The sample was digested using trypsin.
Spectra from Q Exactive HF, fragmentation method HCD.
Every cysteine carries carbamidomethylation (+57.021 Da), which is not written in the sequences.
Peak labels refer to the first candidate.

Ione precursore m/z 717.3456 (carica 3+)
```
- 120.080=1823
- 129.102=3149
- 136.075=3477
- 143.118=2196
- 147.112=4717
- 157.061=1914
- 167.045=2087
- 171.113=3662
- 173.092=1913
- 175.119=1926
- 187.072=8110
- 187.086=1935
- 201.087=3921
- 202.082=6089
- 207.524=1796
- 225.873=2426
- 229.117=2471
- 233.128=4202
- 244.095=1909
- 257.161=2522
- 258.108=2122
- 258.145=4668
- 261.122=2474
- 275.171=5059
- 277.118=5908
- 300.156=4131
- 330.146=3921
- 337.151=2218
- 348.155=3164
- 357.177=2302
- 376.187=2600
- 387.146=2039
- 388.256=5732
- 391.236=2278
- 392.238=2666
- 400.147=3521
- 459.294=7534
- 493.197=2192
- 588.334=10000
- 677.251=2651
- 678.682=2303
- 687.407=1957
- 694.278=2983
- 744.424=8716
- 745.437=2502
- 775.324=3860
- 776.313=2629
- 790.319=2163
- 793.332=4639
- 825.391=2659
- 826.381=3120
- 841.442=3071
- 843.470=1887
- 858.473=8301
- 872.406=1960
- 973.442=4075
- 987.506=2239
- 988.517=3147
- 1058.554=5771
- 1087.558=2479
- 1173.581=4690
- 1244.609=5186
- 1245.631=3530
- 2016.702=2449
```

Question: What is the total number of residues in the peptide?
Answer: 20 residues long.

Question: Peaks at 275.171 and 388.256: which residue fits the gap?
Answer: Delta = 113.085; match: leucine or isoleucine (L/I) (residue mass 113.084).

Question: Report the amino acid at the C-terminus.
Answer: Lysine (K)

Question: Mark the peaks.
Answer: 147.112 = y1+ +K, 275.171 = y2+ +Q, 388.256 = y3+ +I, 459.294 = y4+ +A, 588.334 = y5+ +E, 687.407 = y6+ +V, 744.424 = y7+ +G, 858.473 = y8+ +N, 987.506 = y9+ +E, 1058.554 = y10+ +A, 1244.609 = y12+ +GE, 202.082 = b2+ +SN, 694.278 = b6+, 793.332 = b7+ +V, 129.102 = y1-H2O+, 257.161 = y2-H2O+, 258.145 = y2-NH3+, 841.442 = y8-NH3+, 400.147 = b4-H2O+, 677.251 = b6-NH3+, 775.324 = b7-H2O+, 776.313 = b7-NH3+, 261.122 = a3+, 143.118 = int. IG-CO, 171.113 = int. IG, 173.092 = int. EA-CO, 187.072 = int. GE, 201.087 = int. EA, 229.117 = int. EV, 244.095 = int. EN, 258.108 = int. GEA, 277.118 = int. EF, 300.156 = int. IGE, 357.177 = int. GVEA, 376.187 = int. FEV, 120.080 = imm F

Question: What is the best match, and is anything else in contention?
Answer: SNSEFEVIGEAENGVEAIQK, 99%